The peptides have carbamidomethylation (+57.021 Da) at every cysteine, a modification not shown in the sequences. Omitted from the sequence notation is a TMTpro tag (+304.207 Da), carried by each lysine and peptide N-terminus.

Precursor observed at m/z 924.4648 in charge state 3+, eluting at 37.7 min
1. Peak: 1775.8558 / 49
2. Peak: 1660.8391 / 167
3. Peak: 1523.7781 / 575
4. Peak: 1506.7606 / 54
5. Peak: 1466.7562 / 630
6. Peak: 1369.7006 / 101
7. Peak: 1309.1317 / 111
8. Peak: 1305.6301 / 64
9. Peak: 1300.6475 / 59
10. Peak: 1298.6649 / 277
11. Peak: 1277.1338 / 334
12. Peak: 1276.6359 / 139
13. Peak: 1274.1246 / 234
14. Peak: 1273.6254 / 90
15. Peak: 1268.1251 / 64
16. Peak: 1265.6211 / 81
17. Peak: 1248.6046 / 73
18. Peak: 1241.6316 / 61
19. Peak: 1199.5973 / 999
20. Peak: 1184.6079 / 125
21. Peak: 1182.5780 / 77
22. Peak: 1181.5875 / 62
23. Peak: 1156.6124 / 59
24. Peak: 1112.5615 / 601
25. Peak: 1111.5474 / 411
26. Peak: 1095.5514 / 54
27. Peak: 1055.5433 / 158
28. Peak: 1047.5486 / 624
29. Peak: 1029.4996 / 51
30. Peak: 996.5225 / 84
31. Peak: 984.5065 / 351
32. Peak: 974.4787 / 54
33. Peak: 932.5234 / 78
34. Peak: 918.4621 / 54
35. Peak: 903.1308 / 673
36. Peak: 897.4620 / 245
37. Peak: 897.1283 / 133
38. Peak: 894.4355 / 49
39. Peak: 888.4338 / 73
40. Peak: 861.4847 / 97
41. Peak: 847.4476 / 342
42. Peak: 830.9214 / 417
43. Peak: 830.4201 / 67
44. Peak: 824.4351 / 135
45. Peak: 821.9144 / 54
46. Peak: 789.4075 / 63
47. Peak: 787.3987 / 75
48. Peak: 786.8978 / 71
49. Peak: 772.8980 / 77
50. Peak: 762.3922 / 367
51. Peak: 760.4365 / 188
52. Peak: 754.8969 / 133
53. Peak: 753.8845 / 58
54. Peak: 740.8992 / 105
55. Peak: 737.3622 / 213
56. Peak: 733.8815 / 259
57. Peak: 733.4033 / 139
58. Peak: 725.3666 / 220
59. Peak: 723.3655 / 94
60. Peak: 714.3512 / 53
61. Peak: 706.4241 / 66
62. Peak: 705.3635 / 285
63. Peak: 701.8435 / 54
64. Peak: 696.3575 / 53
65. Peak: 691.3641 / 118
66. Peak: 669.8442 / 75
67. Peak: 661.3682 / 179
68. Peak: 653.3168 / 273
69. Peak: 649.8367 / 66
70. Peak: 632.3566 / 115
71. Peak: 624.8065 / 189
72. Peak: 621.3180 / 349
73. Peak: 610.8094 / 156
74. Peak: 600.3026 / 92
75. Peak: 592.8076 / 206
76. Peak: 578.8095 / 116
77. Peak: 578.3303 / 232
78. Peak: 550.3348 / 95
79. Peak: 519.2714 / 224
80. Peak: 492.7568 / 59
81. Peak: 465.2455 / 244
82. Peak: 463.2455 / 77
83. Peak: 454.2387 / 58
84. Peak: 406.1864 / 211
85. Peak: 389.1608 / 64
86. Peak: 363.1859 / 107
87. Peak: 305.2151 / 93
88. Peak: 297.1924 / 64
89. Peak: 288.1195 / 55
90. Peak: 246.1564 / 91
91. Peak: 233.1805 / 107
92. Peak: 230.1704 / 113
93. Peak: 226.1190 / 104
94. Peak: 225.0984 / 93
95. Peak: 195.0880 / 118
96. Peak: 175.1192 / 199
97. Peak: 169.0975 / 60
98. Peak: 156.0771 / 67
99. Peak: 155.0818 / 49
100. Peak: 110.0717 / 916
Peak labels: y1 +R at 175.1192, y2 +A at 246.1564, y3 +C at 406.1864, y4 +I at 519.2714, y5 +I at 632.3566, y6 +T at 733.4033, y7 +N at 847.4476, y8 +H at 984.5065, y8++ at 492.7568, y9 +A at 1055.5433, y10 +G at 1112.5615, y11 +S at 1199.5973, y11++ at 600.3026, y12 +V at 1298.6649, y12++ at 649.8367, y13 +A at 1369.7006, y14 +P at 1466.7562, y14++ at 733.8815, y15 +G at 1523.7781, y15++ at 762.3922, y16 +H at 1660.8391, y16++ at 830.9214, y17 +D at 1775.8558, y17++ at 888.4338, y19++ +TA at 974.4787, b1 +C at 465.2455, b2 +L at 578.3303, b3 +M[+15.9949] at 725.3666, b4 +V at 824.4351, b6 +TA at 996.5225, b7 +D at 1111.5474, b8 +H at 1248.6046, b8++ at 624.8065, b9 +G at 1305.6301, b9++ at 653.3168, b10++ +P at 701.8435, b11++ +A at 737.3622, b12++ +V at 786.8978, b13++ +S at 830.4201, b15++ +GA at 894.4355, y3-NH3 at 389.1608, y11-H2O at 1181.5875, y11-NH3 at 1182.5780, y15-NH3 at 1506.7606, y15-NH3++ at 753.8845, y16-H2O++ at 821.9144, b3-CH4SO at 661.3682, b4-CH4SO at 760.4365, b5-CH4SO at 861.4847, b6-CH4SO at 932.5234, b7-CH4SO at 1047.5486, b8-CH4SO at 1184.6079, b9-CH4SO at 1241.6316, a2 at 550.3348, prec-CH4SO+++ at 903.1308, prec-H2O+++ at 918.4621, int(GP) at 155.0818, int(PA) at 169.0975, int(HG) at 195.0880, int(GPA) at 226.1190, int(TAD) at 288.1195, immonium H at 110.0717, intact tag at 305.2151, b12++ M+1 at 787.3987
Best hit: CLM[+15.9949]VTADHGPAVSGAHNTIICAR (0.99)
Mods: oxidation on M3
Monoisotopic mass: 2770.3638 Da
Error: +3.2 ppm
Matched intensity: 75%
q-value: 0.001
Organism: Homo sapiens
Measured neutral mass: 2770.373 Da
Specificity: one end was not made by the enzyme
Order not shown by the fragments: T5-A6

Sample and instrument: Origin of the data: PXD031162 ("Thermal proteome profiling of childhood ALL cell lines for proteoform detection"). The biological source of the sample is Homo sapiens. Recorded for this sample: material: cells; health: childhood B cell precursor acute lymphoblastic leukemia; extract: soluble protein after heat treatment; fraction: 55. Digestion protease: trypsin. The peptide ions were fragmented by HCD; the mass spectrometer was Q Exactive HF.